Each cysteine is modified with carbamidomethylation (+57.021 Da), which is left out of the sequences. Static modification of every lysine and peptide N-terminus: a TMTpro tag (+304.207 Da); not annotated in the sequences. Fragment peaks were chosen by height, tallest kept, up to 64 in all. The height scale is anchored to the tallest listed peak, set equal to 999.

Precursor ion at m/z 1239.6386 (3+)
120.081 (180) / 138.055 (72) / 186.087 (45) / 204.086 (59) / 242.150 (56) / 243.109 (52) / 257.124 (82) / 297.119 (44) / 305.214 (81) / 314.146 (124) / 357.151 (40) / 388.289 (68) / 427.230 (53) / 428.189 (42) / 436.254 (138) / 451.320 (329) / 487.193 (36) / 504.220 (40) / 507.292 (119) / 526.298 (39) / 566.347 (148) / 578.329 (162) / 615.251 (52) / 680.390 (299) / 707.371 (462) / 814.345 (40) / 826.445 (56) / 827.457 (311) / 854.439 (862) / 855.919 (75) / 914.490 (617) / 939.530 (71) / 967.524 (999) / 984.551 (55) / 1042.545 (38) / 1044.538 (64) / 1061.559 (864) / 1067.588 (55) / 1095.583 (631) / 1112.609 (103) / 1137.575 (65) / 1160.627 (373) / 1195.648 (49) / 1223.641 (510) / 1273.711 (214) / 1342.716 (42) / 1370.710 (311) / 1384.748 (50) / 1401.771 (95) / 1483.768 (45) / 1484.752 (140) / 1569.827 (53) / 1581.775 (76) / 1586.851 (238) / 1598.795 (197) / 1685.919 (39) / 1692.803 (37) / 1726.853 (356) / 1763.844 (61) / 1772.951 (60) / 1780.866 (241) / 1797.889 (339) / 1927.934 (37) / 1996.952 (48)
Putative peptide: MAAEFIQQFNNQAFSVGQQLVFSFNDK - 0.99
PTMs: only the fixed ones | Molecular formula: C157[13C]14H256N38[15N]4O48S | Error: -0.4 ppm | Matched intensity: 92% | Backbone bonds with an ion: 25 of 26
Peak assignments:
- b6, 967.524
- y6, 1061.559
- b5, 854.439
- b7, 1095.583
- y5, 914.490
- b8, 1223.641
- b4, 707.371
- y7, 1160.627
- b12, 1726.853
- b13, 1797.889
- y1, 451.320
- y4, 827.457
- b9, 1370.710
- y3, 680.390
- b13-NH3, 1780.866
- y11, 1586.851
- y8, 1273.711
- b11, 1598.795
- imm. F, 120.081
- b3, 578.329
- y2, 566.347
- b10, 1484.752
- b1, 436.254
- NQA internal, 314.146
- b2, 507.292
- y9, 1401.771
- QQ internal, 257.124
- whole tag, 305.214
- b11-NH3, 1581.775
- a6, 939.530
- y6-NH3, 1044.538
- y13, 1772.951
- IQ internal, 242.150
- a5, 826.445
- a7, 1067.588
- y11-NH3, 1569.827
- GQQL internal, 427.230
- NQ internal, 243.109
- y9-NH3, 1384.748
- a8, 1195.648
- GQ internal, 186.087
- a9, 1342.716
- NNQA internal, 428.189
- NNQ internal, 357.151
- QFNN internal, 504.220
- y12, 1685.919
- b14-NH3, 1927.934

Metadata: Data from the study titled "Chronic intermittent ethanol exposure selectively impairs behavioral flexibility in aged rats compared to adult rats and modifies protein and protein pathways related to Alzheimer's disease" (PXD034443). The sample was prepared from Rattus norvegicus. The sample: material: hippocampus; time: aged (70 weeks old at start); tmt mix: ethanol gavage and water gavage rats; fraction: 24. Protein digestion was performed with trypsin. These spectra were measured on Q Exactive HF.